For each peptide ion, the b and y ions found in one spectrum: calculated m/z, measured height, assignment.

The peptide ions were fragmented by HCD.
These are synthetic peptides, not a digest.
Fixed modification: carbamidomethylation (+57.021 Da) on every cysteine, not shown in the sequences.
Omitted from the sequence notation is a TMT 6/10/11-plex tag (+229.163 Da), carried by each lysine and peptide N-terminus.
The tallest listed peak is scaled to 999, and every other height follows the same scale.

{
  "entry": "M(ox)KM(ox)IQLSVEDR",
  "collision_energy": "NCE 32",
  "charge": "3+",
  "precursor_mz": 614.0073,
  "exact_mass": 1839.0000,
  "peaks": [[175.119, 999, "y1"], [290.146, 939, "y2"], [367.735, 50, "b2++"], [377.206, 40, "b1"], [419.188, 20, "y3"], [441.253, 40, "b3++"], [518.257, 30, "y4"], [561.824, 120, "b5++"], [605.289, 80, "y5"], [618.366, 60, "b6++"], [661.882, 60, "b7++"], [711.417, 50, "b8++"], [718.373, 90, "y6"], [732.408, 70, "y10++"], [775.938, 160, "b9++"], [833.451, 150, "b10++"], [846.432, 70, "y7"], [959.516, 30, "y8"], [1106.551, 10, "y9"]]
}

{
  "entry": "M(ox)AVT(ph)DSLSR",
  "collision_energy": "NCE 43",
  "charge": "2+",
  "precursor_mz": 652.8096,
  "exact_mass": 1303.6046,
  "peaks": [[175.119, 410, "y1"], [262.151, 90, "y2"], [375.235, 60, "y3"], [377.206, 60, "b1"], [448.243, 50, "b2"], [462.267, 999, "y4"], [547.311, 20, "b3"], [577.294, 90, "y5"]]
}

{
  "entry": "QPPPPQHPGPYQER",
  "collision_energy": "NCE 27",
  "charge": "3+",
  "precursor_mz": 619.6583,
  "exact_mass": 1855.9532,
  "peaks": [[175.119, 50, "y1"], [346.672, 20, "y5++"], [358.229, 340, "b1"], [423.709, 609, "y7++"], [455.282, 50, "b2"], [492.238, 110, "y8++"], [506.282, 979, "b7++"], [552.334, 20, "b3"], [554.809, 40, "b8++"], [583.319, 60, "b9++"], [604.794, 20, "y10++"], [649.387, 10, "b4"], [653.320, 60, "y11++"], [692.336, 50, "y5"], [701.847, 30, "y12++"], [749.358, 110, "y6"], [750.373, 320, "y13++"], [841.928, 50, "b13++"], [846.410, 999, "y7"], [874.498, 440, "b6"], [983.469, 80, "y8"], [1011.557, 90, "b7"], [1111.528, 10, "y9"]]
}

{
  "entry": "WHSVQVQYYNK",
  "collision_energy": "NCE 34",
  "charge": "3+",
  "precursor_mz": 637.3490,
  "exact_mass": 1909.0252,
  "peaks": [[277.158, 100, "b2++"], [320.674, 260, "b3++"], [327.195, 20, "y3++"], [370.208, 160, "b4++"], [376.276, 220, "y1"], [416.250, 60, "b1"], [434.237, 999, "b5++"], [483.772, 280, "b6++"], [490.319, 500, "y2"], [547.801, 250, "b7++"], [553.308, 140, "b2"], [629.333, 60, "b8++"], [640.340, 180, "b3"], [653.382, 559, "y3"], [739.409, 260, "b4"], [816.445, 410, "y4"], [867.467, 160, "b5"], [944.504, 140, "y5"], [966.536, 80, "b6"], [1043.572, 70, "y6"], [1094.594, 20, "b7"]]
}

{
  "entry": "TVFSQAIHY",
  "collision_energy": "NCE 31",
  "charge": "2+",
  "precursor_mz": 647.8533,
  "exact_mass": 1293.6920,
  "peaks": [[182.081, 30, "y1"], [319.140, 559, "y2"], [331.218, 30, "b1"], [430.286, 60, "b2"], [503.261, 20, "y4"], [557.316, 180, "b8++"], [577.355, 110, "b3"], [664.387, 70, "b4"], [792.445, 300, "b5"], [863.482, 999, "b6"], [976.567, 819, "b7"]]
}

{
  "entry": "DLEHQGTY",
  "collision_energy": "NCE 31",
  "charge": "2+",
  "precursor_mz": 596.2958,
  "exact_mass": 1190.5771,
  "peaks": [[182.081, 90, "y1"], [283.129, 70, "y2"], [340.150, 10, "y3"], [345.197, 90, "b1"], [362.695, 370, "b4++"], [426.724, 659, "b5++"], [455.235, 599, "b6++"], [458.281, 90, "b2"], [468.209, 70, "y4"], [505.759, 220, "b7++"], [587.324, 999, "b3"], [605.268, 50, "y5"], [724.383, 909, "b4"], [847.394, 10, "y7"], [852.441, 90, "b5"], [909.463, 40, "b6"]]
}

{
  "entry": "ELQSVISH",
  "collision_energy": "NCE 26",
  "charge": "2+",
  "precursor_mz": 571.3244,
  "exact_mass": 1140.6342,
  "peaks": [[156.077, 999, "y1"], [243.109, 539, "y2"], [356.193, 130, "y3"], [359.213, 40, "b1"], [600.355, 80, "b3"], [687.387, 190, "b4"], [786.456, 579, "b5"], [899.540, 799, "b6"], [986.572, 819, "b7"]]
}